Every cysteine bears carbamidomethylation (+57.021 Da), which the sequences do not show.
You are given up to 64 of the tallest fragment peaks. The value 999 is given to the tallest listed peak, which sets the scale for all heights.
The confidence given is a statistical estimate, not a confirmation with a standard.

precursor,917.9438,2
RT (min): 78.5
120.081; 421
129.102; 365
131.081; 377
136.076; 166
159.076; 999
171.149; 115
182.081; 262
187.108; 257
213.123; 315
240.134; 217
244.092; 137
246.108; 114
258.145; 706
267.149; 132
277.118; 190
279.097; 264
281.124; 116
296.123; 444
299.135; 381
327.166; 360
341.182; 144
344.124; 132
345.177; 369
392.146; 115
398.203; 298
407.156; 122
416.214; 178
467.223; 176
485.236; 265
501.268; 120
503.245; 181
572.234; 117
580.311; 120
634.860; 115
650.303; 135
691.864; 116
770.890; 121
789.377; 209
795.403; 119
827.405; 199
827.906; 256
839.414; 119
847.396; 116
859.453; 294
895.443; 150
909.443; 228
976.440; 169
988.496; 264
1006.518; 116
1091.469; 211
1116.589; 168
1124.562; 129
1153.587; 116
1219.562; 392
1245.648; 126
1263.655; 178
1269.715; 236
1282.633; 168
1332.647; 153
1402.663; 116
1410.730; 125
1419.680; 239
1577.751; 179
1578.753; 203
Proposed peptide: SAVSASIKDEKFFENY (99%)
PTMs: none
Elemental formula: C83H123N19O28
Explained intensity: 72%
Backbone bonds with an ion: 14 of 15
Protein's organism: Homo sapiens
Precursor neutral mass: 1833.873 Da
Peaks accounted for: F immonium at 120.081, a2 at 131.081, Y immonium at 136.076, b2 at 159.076, y1 at 182.081, int. VS at 187.108, b3-H2O at 240.134, int. EN at 244.092, int. SAS at 246.108, b3 at 258.145, int. FE at 277.118, y2-NH3 at 279.097, y2 at 296.123, b4-H2O at 327.166, b4 at 345.177, b5-H2O at 398.203, y3-H2O at 407.156, b5 at 416.214, b6-H2O at 485.236, int. KDEK at 501.268, b6 at 503.245, y4 at 572.234, y13²⁺ at 789.377, b15²⁺ at 827.405, b15²⁺+i at 827.906, y6 at 847.396, b9 at 859.453, y7 at 976.440, b10 at 988.496, y8 at 1091.469, b11 at 1116.589, y9 at 1219.562, b12-H2O at 1245.648, b12 at 1263.655, y10 at 1332.647, y11-NH3 at 1402.663, b13 at 1410.730, y11 at 1419.680, y13 at 1577.751, y13+i at 1578.753

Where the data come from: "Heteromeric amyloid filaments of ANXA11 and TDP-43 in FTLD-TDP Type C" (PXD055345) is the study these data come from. Organism(s): Homo sapiens. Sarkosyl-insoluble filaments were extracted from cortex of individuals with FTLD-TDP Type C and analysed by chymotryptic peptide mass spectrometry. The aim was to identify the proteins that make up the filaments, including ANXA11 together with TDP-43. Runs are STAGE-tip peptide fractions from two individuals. Sample conditions: material: prefrontal cortex, sarkosyl-insoluble filament extract; clinical group: FTLD-TDP type C; extract: sarkosyl-insoluble, chymotrypsin digest; fraction: 3. Cleavage enzyme: chymotrypsin. Setup: Q Exactive Plus, HCD.